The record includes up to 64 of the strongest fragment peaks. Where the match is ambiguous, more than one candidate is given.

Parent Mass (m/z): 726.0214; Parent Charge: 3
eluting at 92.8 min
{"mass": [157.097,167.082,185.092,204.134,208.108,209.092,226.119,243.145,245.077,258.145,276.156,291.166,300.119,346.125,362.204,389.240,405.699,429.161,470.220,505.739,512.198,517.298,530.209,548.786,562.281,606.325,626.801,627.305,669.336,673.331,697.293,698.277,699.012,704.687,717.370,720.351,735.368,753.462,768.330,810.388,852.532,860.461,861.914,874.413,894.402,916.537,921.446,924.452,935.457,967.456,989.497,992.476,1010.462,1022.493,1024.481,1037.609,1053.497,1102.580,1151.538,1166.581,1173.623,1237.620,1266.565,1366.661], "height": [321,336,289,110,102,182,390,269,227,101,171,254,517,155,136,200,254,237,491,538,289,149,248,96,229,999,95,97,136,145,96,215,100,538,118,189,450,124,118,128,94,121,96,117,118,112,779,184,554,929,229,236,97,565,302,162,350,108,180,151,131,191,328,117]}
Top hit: KNPDAFHEAIEM[+15.9949]M[+15.9949]LQLEK
Reliability: almost certain, 99%
Modified residues: oxidation on M12 and oxidation on M13; Formula: C94H150N24O31S2; Monoisotopic mass: 2175.0340 Da; Matched intensity: 49%; Bonds covered: 11 of 17; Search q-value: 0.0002; Source protein: GH11341p (Rpn5, Q9V3Z4); Residues: 35-52; Measured neutral mass: 2175.042 Da; Stretches of unproven order: P3-F6, M12-L14, E17-K18
Peak annotations: y16²⁺ 967.456, y16-CH4SO²⁺ 935.457, b9²⁺ 505.739, precursor-CH4SO³⁺ 704.687, b8²⁺ 470.220, b2-NH3 226.119, y8 1053.497, y17²⁺ 1024.481, b2 243.145, b7²⁺ 405.699, y17-CH4SO²⁺ 992.476, b10²⁺ 562.281, y8-CH4SO 989.497, y3 389.240, y10 1237.620, precursor-NH3³⁺ 720.351, y7 924.452, y2 276.156, y9 1166.581, y4 517.298, b6 673.331, y10-CH4SO 1173.623, b7 810.388, y7-CH4SO 860.461, b15²⁺ 894.402, y11 1366.661, y9-CH4SO 1102.580, y2-H2O 258.145, b11²⁺ isotope 627.305, b9 1010.462, int. PDAFHE 697.293, b11²⁺ 626.801

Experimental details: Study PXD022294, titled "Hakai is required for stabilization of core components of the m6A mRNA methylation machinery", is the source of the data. Organism: Drosophila melanogaster. Experimental condition: strain: S2R+; material: cells; silac mix: Hakai knockdown (heavy) vs lacZ control knockdown (light), forward. Protein digestion was performed with trypsin. Instrument: Q Exactive Plus (fragmentation by HCD).